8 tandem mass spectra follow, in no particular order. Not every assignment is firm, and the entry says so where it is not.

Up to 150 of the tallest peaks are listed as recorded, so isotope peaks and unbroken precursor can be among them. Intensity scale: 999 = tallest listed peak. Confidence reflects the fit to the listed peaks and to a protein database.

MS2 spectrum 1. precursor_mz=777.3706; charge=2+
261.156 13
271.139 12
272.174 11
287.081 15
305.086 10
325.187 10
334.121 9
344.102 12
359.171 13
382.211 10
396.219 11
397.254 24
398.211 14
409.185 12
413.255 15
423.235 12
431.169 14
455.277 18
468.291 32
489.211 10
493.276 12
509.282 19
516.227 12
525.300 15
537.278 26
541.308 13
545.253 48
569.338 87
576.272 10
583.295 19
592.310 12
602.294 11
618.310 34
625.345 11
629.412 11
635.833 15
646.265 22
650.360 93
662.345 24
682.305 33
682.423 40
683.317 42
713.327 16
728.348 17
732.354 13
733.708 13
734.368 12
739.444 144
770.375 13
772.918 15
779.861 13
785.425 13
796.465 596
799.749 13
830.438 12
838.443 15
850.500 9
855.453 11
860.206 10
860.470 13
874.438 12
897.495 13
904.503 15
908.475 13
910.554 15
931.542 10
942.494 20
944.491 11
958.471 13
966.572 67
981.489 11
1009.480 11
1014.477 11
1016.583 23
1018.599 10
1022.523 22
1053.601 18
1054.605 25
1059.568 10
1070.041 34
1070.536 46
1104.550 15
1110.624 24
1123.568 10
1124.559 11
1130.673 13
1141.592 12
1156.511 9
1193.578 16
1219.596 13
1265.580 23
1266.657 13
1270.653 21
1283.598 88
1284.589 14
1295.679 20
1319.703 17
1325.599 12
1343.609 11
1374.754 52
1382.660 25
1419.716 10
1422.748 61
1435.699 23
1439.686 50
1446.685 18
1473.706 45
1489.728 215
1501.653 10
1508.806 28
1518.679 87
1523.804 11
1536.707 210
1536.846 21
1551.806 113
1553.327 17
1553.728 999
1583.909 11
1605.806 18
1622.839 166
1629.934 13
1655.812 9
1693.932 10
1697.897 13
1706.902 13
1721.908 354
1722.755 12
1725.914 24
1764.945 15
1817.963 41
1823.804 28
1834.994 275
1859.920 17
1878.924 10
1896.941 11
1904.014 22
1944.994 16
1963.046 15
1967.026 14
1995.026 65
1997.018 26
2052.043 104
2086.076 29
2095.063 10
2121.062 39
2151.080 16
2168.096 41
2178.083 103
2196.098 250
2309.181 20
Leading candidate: NGVC[+57.0215]TNIIHM[+15.9949]HNK
Assignment confidence: very likely, 90%
Close rivals: none in contention
Backbone bonds with an ion: 10 of 12
Species: Mus musculus
Observed mass: 1552.727 Da
Matched peaks: 261.156 y2; 398.211 y3; 545.253 y4; 682.305 y5; 908.475 y7; 1022.523 y8; 1123.568 y9; 1283.598 y10; 1382.660 y11; 1439.686 y12; 271.139 b3; 431.169 b4; 646.265 b6; 1009.480 b9; 1156.511 b10; 618.310 y5-CH4SO; 1059.568 y9-CH4SO; 1219.596 y10-CH4SO; 1265.580 y10-H2O; 683.317 y11-NH3 2+; 981.489 a9; 1553.728 prec

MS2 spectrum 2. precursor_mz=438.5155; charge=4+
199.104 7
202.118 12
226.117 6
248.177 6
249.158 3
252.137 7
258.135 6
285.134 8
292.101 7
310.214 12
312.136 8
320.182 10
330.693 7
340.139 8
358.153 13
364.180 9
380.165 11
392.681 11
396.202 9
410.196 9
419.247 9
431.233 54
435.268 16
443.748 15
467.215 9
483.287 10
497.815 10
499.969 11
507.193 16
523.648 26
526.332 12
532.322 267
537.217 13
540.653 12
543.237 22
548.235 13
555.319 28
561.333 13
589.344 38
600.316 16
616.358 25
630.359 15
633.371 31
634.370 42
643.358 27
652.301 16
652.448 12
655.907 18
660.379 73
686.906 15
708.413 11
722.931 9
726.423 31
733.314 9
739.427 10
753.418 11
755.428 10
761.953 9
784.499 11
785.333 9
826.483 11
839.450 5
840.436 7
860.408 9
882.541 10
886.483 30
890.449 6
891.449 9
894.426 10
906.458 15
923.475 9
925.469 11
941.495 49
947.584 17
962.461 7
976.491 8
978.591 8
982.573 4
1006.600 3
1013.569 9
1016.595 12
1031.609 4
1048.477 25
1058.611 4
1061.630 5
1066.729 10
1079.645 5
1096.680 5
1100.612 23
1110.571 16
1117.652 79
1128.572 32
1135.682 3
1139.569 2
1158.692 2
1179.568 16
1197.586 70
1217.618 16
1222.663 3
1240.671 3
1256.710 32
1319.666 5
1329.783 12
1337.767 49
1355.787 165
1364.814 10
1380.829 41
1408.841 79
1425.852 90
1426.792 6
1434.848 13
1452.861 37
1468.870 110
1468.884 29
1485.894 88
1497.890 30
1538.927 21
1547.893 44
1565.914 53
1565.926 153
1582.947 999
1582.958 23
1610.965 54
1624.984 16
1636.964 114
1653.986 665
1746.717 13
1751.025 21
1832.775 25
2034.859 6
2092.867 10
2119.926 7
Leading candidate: no confident match
Observed mass: 1750.033 Da

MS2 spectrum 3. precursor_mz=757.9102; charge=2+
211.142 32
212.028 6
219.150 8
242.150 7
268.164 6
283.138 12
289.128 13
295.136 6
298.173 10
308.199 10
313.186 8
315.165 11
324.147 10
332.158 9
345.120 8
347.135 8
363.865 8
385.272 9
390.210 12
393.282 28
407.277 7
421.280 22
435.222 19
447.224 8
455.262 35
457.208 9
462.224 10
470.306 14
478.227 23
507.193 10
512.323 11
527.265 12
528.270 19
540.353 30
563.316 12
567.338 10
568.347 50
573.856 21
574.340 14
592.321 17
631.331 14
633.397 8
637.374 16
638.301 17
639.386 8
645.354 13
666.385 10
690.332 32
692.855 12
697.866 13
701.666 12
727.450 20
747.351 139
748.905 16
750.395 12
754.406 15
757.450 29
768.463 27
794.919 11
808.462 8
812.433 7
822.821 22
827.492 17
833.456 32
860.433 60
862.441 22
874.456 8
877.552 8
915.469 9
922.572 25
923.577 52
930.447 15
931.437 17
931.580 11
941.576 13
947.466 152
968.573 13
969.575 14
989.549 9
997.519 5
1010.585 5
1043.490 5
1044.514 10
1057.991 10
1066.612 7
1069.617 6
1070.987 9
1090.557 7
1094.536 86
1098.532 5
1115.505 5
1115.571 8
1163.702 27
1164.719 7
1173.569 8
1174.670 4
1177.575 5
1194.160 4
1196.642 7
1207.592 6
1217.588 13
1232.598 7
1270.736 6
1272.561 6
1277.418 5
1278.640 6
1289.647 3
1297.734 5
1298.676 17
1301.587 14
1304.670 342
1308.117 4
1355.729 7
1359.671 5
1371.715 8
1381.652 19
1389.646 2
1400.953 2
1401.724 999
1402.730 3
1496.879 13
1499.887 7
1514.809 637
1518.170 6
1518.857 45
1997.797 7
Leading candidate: LPPLFSLGYHQSR
Assignment confidence: near certain, 99%
Close rivals: none in contention
Backbone bonds with an ion: 10 of 12
Species: Mus musculus
Observed mass: 1513.806 Da
Matched peaks: 390.210 y3; 527.265 y4; 690.332 y5; 747.351 y6; 860.433 y7; 947.466 y8; 1094.536 y9; 1304.670 y11; 1401.724 y12; 211.142 b2; 308.199 b3; 421.280 b4; 568.347 b5; 768.463 b7; 930.447 y8-NH3; 692.855 y12-NH3 2+; 637.374 b6-H2O; 393.282 a4; 540.353 a5; 748.905 prec-H2O 2+; 1514.809 prec; 455.262 int PPLF; 1402.730 y12 M+1

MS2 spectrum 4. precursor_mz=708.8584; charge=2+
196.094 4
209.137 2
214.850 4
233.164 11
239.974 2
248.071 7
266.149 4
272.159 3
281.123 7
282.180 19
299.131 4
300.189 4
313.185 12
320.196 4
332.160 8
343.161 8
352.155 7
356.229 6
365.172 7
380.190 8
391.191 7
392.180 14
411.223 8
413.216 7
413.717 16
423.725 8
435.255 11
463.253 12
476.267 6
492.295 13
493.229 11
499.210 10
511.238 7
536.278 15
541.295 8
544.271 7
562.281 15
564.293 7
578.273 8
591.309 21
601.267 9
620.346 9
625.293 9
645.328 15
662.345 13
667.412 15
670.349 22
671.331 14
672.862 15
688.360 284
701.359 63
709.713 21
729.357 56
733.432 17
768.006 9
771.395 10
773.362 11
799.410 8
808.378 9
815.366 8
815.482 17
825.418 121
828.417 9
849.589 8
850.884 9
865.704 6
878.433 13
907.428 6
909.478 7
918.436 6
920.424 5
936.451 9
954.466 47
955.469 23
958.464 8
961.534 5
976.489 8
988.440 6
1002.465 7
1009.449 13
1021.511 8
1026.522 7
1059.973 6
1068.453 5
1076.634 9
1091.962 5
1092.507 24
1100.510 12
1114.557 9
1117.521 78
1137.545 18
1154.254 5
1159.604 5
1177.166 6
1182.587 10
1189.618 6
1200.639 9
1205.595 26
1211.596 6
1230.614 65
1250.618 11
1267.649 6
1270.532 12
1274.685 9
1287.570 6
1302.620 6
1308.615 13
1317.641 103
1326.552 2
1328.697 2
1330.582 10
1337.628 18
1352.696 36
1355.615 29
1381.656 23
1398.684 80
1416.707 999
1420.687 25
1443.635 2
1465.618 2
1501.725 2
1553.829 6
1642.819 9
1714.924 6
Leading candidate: VSLYEHPSISER
Assignment confidence: near certain, 99%
Close rivals: none in contention
Backbone bonds with an ion: 8 of 11
Species: Mus musculus
Observed mass: 1415.702 Da
Matched peaks: 391.191 y3; 591.309 y5; 688.360 y6; 825.418 y7; 413.216 y7 2+; 954.466 y8; 1117.521 y9; 1230.614 y10; 1317.641 y11; 300.189 b3; 463.253 b4; 729.357 b6; 1026.522 b9; 670.349 y6-H2O; 671.331 y6-NH3; 936.451 y8-H2O; 1100.510 y9-NH3; 282.180 b3-H2O; 701.359 a6; 1416.707 prec; 493.229 int SLYE; 955.469 y8 M+1

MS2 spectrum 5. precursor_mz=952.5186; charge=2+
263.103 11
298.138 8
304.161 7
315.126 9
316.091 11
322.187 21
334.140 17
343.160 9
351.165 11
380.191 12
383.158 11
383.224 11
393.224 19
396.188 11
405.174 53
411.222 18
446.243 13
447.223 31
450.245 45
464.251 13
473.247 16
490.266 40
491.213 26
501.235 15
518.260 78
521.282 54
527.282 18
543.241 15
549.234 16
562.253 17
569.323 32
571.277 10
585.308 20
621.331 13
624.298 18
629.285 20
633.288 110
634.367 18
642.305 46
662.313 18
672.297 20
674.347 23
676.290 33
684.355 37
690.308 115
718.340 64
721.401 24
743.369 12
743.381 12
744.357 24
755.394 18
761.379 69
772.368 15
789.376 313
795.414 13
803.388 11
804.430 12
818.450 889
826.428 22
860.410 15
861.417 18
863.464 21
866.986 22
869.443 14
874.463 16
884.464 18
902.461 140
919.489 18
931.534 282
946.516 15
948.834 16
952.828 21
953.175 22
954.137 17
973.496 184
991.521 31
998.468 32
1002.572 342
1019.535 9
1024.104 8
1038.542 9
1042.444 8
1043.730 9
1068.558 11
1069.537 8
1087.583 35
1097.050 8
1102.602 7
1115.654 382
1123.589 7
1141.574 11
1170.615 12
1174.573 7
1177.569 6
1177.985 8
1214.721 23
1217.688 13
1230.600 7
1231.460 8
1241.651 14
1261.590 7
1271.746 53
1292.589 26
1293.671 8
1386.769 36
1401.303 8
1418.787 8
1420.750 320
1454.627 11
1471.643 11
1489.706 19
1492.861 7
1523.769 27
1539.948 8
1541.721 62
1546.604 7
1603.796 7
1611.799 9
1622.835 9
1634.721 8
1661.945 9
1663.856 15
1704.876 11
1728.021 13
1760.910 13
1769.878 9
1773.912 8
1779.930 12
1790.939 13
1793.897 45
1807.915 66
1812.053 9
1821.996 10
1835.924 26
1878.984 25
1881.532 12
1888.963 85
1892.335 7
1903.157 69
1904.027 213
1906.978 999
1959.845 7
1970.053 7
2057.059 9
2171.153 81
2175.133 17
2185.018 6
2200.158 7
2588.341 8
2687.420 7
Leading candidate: AAFDLDGVLALPSIAGAFR
Assignment confidence: near certain, 99%
Close rivals: none in contention
Backbone bonds with an ion: 14 of 18
Species: Mus musculus
Observed mass: 1903.023 Da
Matched peaks: 322.187 y2; 393.224 y3; 450.245 y4; 521.282 y5; 634.367 y6; 721.401 y7; 818.450 y8; 931.534 y9; 1002.572 y10; 1115.654 y11; 1214.721 y12; 1271.746 y13; 1386.769 y14; 405.174 b4; 518.260 b5; 633.288 b6; 690.308 b7; 789.376 b8; 902.461 b9; 973.496 b10; 672.297 b7-H2O; 490.266 a5; 662.313 a7; 761.379 a8; 874.463 a9; 1904.027 prec; 263.103 int FD; 334.140 int AFD; 447.223 int AFDL; 491.213 int FDLD

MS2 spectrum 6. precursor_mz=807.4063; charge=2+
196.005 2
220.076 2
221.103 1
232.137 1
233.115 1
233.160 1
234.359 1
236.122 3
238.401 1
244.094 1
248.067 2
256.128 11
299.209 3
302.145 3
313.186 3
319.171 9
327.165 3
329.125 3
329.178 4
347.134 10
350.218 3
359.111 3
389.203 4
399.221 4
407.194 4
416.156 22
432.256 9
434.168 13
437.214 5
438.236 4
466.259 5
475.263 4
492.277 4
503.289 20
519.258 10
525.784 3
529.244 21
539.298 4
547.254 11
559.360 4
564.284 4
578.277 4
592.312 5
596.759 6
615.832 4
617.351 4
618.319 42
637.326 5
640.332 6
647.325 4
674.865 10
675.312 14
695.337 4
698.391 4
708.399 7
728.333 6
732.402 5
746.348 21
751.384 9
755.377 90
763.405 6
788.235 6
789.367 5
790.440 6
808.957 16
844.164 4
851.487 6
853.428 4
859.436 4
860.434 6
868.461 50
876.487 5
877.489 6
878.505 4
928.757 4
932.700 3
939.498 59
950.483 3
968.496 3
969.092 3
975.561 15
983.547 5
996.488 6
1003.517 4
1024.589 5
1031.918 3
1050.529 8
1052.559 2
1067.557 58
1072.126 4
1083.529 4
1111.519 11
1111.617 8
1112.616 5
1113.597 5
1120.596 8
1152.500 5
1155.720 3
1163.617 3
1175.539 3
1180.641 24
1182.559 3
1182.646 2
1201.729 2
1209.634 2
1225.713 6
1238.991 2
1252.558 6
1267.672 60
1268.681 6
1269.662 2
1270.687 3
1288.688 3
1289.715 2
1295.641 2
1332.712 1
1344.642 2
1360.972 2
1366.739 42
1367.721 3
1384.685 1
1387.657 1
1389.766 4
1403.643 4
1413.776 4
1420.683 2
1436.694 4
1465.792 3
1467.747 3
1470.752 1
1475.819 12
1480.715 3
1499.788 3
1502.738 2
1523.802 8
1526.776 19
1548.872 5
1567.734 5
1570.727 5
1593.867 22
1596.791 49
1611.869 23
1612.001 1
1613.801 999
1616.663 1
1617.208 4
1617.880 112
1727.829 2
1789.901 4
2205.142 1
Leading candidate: SC[+57.0215]VSLQALHDALSGR
Assignment confidence: near certain, 99%
Close rivals: none in contention
Backbone bonds with an ion: 13 of 14
Species: Mus musculus
Observed mass: 1612.798 Da
Matched peaks: 232.137 y2; 319.171 y3; 432.256 y4; 503.289 y5; 618.319 y6; 755.377 y7; 868.461 y8; 939.498 y9; 1067.557 y10; 1180.641 y11; 1267.672 y12; 1366.739 y13; 1526.776 y14; 248.067 b2; 347.134 b3; 434.168 b4; 547.254 b5; 675.312 b6; 746.348 b7; 859.436 b8; 996.488 b9; 1111.519 b10; 1182.559 b11; 1295.641 b12; 302.145 y3-NH3; 1050.529 y10-NH3; 1163.617 y11-NH3; 674.865 y13-H2O 2+; 329.125 b3-H2O; 416.156 b4-H2O; 529.244 b5-H2O; 728.333 b7-H2O; 220.076 a2; 519.258 a5; 968.496 a9; 1083.529 a10; 1613.801 prec; 313.186 int LQA; 329.178 int SLQ; 437.214 int ALHD; 1268.681 y12 M+1

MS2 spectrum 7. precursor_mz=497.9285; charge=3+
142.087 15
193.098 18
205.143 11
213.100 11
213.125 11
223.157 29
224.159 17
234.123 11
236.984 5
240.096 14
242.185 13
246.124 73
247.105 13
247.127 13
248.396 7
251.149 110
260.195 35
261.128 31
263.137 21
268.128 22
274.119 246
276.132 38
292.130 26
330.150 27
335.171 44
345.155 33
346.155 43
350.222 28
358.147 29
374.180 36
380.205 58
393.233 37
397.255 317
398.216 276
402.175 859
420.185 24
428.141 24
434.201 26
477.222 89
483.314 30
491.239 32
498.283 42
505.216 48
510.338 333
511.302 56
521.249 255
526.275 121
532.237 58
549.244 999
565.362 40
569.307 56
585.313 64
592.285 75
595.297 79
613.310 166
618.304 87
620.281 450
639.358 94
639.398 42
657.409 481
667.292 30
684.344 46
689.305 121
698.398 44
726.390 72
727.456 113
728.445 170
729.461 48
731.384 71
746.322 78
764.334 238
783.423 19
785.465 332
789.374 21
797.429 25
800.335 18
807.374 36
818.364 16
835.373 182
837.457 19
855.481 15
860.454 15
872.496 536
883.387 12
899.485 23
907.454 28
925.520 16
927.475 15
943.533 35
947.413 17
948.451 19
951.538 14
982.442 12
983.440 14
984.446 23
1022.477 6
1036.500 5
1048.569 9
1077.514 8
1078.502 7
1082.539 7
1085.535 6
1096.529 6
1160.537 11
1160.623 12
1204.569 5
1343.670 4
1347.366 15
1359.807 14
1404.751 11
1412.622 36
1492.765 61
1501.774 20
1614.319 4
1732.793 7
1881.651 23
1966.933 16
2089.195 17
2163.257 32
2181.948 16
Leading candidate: unknown
Observed mass: 1490.764 Da

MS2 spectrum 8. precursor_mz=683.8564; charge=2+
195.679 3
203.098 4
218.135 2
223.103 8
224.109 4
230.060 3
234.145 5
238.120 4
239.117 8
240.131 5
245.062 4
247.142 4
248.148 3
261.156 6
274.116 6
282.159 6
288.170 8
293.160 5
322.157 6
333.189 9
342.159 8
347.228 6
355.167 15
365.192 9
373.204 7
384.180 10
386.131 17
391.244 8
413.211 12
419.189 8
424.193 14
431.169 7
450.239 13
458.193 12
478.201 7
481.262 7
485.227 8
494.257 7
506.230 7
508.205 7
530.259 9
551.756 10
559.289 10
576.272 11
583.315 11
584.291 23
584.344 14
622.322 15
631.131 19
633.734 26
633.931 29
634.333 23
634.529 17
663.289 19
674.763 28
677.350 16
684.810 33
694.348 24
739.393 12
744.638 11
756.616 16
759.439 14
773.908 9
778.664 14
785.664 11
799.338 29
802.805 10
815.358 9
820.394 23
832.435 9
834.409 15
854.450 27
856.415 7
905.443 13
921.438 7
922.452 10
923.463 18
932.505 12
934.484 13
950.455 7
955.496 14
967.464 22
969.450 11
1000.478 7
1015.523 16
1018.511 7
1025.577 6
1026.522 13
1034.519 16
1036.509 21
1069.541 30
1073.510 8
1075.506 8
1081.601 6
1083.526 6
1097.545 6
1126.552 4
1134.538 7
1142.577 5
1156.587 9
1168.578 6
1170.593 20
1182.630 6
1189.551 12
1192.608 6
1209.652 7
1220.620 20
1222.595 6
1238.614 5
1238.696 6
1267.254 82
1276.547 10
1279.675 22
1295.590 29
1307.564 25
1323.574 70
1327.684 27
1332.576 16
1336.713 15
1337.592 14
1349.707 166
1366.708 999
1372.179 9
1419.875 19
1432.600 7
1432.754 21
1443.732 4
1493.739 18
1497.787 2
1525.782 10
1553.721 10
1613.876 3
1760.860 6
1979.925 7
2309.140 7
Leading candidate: SPLNTHAAELWK
Assignment confidence: very likely, 85%
Close rivals: something else, long shot, 15%
Backbone bonds with an ion: 7 of 11
Species: Mus musculus
Observed mass: 1365.698 Da
Matched peaks: 333.189 y2; 854.450 y7; 955.496 y8; 1069.541 y9; 1182.630 y10; 1279.675 y11; 921.438 b9; 1034.519 b10; 1366.708 prec

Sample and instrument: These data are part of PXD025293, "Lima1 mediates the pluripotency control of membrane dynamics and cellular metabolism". The sample was taken from Mus musculus. Enzyme: trypsin. Tandem mass spectra were obtained on timsTOF Pro. Multiply charged fragments may be listed at their singly charged m/z, since the data were charge-deconvoluted.